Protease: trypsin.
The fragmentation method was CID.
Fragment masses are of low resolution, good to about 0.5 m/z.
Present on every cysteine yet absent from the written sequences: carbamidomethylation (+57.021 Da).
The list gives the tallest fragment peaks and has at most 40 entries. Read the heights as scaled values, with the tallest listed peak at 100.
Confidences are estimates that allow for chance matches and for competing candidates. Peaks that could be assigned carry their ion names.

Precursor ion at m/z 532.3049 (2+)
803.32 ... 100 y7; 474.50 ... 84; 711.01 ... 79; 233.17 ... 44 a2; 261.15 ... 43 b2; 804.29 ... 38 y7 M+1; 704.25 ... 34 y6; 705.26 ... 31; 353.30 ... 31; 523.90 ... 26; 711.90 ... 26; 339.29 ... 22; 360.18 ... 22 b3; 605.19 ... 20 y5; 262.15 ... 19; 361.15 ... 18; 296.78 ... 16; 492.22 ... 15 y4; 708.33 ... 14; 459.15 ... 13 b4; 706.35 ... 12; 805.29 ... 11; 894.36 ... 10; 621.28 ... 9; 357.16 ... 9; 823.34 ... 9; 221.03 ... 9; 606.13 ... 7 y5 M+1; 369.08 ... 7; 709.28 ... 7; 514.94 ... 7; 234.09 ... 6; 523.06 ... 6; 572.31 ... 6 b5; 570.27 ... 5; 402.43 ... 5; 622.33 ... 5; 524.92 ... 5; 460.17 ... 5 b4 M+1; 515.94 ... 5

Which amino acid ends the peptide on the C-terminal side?
Lysine, symbol K.

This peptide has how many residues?
9 residues.

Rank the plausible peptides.
FIVVIDETK - high

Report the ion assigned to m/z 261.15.
m/z 261.15 = b2; the first 2 residues (FI), charge 1+.

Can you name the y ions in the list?
y4, y5, y6 and y7.

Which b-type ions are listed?
b2, b3, b4 and b5.